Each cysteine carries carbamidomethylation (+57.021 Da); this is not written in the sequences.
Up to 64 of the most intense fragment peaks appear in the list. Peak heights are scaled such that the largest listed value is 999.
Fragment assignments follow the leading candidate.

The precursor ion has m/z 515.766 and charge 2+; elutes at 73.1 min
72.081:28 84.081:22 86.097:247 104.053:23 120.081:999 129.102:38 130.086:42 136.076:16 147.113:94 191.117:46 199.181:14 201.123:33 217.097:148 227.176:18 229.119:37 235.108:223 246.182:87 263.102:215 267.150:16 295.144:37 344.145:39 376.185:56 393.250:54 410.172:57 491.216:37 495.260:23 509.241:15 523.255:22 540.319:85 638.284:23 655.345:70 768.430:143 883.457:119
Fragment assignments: immonium V = 72.081 | immonium K-NH3 = 84.081 | immonium L/I = 86.097 | immonium F = 120.081 | y1-H2O = 129.102 | y1-NH3 = 130.086 | y1 = 147.113 | internal DL-CO = 201.123 | internal DL = 229.119 | a2 = 235.108 | y2 = 246.182 | b2 = 263.102 | internal FF-CO = 267.150 | internal FF = 295.144 | internal DLD = 344.145 | b3 = 376.185 | y3 = 393.250 | internal DFF = 410.172 | b4 = 491.216 | internal DFFV = 509.241 | internal LDFF = 523.255 | y4 = 540.319 | b5 = 638.284 | y5 = 655.345 | y6 = 768.430 | y7 = 883.457
Call: FDLDFFVK
ID confidence: firm, 99%
Share of listed intensity explained: 91%
Bond coverage: 7 of 7
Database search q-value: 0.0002
Species: Psylliodes chrysocephalus
Observed mass: 1029.517 Da
Order not fixed by the main ion series: none

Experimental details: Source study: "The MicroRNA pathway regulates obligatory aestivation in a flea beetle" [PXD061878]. The material is from Psylliodes chrysocephalus. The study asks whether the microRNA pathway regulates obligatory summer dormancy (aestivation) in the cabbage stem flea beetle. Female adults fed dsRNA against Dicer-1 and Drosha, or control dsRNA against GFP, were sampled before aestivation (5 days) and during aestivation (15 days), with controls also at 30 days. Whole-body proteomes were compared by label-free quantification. The sample: material: whole body, adult females (pool of 4). The digestion used trypsin. Peptides were fragmented with HCD and the spectra were recorded on Q Exactive.